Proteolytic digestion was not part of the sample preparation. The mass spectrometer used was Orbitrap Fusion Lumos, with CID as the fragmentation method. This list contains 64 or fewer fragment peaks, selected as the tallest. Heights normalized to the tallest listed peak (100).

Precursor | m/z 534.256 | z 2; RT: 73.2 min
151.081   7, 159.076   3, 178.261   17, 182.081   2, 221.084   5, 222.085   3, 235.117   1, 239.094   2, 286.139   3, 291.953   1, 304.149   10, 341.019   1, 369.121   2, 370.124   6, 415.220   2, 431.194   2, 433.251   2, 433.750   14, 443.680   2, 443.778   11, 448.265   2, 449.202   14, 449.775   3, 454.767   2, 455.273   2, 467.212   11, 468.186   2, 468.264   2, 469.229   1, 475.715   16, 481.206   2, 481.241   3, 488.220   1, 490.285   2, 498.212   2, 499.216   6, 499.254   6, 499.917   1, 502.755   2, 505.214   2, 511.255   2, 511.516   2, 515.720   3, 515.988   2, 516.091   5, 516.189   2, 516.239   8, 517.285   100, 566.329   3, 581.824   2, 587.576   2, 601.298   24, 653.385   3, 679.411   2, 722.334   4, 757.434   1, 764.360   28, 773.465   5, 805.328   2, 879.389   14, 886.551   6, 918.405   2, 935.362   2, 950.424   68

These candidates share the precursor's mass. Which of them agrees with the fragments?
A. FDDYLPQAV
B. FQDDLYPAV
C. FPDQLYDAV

(C)

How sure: firm, 98%
Assigned peaks:
y3-H2O	286.139
y3	304.149
y4-H2O	449.202
y4	467.212
b4	488.220
b5	601.298
b6	764.360
b7	879.389
b8	950.424